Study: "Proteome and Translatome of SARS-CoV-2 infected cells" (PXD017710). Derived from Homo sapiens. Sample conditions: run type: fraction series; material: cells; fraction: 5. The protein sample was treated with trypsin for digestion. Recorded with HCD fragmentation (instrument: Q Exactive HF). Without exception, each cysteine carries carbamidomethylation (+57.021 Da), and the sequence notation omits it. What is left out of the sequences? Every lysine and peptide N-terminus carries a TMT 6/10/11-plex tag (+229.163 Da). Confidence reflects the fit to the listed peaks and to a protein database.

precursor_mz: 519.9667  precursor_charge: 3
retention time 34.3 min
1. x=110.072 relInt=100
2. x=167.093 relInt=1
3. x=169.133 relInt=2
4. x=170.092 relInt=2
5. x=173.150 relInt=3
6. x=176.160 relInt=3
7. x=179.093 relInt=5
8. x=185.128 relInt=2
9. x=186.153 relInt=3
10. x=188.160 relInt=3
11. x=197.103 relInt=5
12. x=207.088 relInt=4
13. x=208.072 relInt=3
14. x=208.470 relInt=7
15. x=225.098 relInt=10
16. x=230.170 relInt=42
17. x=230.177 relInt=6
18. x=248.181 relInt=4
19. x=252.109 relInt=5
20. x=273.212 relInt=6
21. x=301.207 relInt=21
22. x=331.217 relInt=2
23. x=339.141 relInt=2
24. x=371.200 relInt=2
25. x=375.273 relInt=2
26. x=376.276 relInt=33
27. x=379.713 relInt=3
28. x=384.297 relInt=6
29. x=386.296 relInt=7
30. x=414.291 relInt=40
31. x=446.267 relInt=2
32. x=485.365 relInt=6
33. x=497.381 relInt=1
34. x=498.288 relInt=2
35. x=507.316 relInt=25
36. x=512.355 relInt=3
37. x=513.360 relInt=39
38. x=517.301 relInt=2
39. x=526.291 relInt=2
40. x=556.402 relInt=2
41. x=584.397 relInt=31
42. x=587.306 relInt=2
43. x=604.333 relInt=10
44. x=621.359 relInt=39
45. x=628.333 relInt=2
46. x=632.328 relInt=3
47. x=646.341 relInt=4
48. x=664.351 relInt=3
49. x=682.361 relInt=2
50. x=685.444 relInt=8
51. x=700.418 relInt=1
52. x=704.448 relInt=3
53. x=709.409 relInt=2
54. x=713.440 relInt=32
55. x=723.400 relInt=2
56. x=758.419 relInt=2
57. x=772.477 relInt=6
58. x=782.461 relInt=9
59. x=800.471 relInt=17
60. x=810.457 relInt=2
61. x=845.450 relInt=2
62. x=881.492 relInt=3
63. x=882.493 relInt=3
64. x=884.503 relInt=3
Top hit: ALVAESHNMK
Conf.: very strong
Alternatives: none
Molecular formula: C62[13C]8H118N16[15N]2O19S; Mass error: +2.1 ppm; Explained intensity: 84%; Backbone bonds with an ion: 9 of 9; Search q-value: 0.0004; Protein's organism: Homo sapiens; Order not fixed by the main ion series: none
Fragment matches: [(110.072, "Imm-H"), (230.170, "cleaved tag"), (414.291, "b2"), (513.360, "b3"), (621.359, "y3"), (376.276, "y1"), (713.440, "b5"), (584.397, "b4"), (507.316, "y2"), (301.207, "b1"), (800.471, "b6"), (225.098, "internal-SH"), (604.333, "y3-NH3"), (782.461, "b6-H2O"), (685.444, "a5"), (386.296, "a2"), (485.365, "a3"), (273.212, "a1"), (772.477, "a6"), (252.109, "internal-HN"), (197.103, "internal-SH-CO"), (207.088, "internal-SH-H2O"), (379.713, "y4²⁺"), (556.402, "a4"), (371.200, "y4-NH3²⁺"), (339.141, "internal-SHN"), (526.291, "b8²⁺"), (758.419, "y4"), (845.450, "y5")]